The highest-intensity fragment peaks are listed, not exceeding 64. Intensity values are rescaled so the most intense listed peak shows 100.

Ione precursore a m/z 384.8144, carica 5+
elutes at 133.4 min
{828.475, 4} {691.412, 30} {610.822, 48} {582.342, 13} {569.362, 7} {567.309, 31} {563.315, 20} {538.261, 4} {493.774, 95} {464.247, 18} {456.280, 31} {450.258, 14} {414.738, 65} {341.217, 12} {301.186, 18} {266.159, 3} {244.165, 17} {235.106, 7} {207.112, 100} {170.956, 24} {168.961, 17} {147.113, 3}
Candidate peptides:
#1 LKVDLMSFSAHKVYGPK (0.99)
Theoretical neutral mass: 1919.0339 Da
Precursor mass error: +0.9 ppm
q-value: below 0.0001
Organism: Pseudomonas putida
Precursor neutral mass: 1919.036 Da
Identified fragments: 147.113 is y1 +K | 244.165 is y2 +P | 301.186 is y3 +G | 464.247 is y4 +Y | 563.315 is y5 +V | 691.412 is y6 +K | 828.475 is y7 +H | 414.738 is y7^2 | 450.258 is y8^2 +A | 493.774 is y9^2 +S | 567.309 is y10^2 +F | 610.822 is y11^2 +S | 456.280 is b4 | 569.362 is b5 +L | 207.112 is SF-CO internal | 235.106 is SF internal | 266.159 is HK internal

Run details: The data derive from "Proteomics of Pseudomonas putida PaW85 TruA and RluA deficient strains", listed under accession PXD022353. Sample organism: Pseudomonas putida KT2440. Sample details: strain: PaW85 (KT2440 isogenic); material: whole cells; genotype: truA deletion; medium: M9 glucose + casamino acids; time: mid-log phase. Digestion: trypsin. Data acquired on LTQ Orbitrap XL.